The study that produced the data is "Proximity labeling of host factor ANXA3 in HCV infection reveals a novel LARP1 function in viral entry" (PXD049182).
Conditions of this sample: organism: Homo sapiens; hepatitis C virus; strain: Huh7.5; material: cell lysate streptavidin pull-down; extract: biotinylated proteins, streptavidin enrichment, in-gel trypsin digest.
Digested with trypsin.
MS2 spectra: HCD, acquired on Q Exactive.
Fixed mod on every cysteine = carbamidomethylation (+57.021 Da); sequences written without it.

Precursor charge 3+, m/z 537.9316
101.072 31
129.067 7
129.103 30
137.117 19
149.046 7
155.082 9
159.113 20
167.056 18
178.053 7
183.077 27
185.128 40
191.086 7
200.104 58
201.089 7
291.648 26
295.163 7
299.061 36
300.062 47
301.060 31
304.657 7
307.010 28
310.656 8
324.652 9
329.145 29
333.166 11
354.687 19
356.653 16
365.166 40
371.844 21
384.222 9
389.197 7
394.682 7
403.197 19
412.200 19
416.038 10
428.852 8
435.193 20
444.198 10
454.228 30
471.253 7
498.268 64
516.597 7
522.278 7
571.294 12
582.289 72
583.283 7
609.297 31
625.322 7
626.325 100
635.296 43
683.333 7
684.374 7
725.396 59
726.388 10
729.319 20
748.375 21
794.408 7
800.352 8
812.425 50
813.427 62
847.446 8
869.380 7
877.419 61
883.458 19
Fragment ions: 185.128 y1 +R(+10.01), 384.222 y3 +AQ, 498.268 y4 +N, 626.325 y5 +Q, 725.396 y6 +V, 812.425 y7 +S, 883.458 y8 +A, 454.228 b4, 582.289 b5 +Q, 291.648 b5^2, 729.319 b6 +M(+15.99), 365.166 b6^2, 800.352 b7 +A, 444.198 b8^2 +S, 609.297 y5-NH3, 354.687 y6-NH3^2, 794.408 y7-H2O, 635.296 y11-H2O^2, 356.653 b6-NH3^2, 869.380 b8-H2O, 435.193 b8-H2O^2, 516.597 parent-CH4SO^3, 183.077 int. AE-H2O, 200.104 int. AQ, 201.089 int. AE, 329.145 int. AEQ, 101.072 Imm-Q
First choice: SR(+10.01)AEQM(+15.99)ASVQNAQR(+10.01) (0.99)
Formula: C49[13C]12H106N16[15N]8O24S
Calculated monoisotopic mass: 1610.7698 Da
Mass error: +2.0 ppm
Bonds covered: 9 of 13
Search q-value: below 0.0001
From protein: Tight junction protein 2 (TJP2, Q9UDY2)
Neutral mass: 1610.773 Da
Residues whose order the peaks leave open: S1-E4, A12-Q13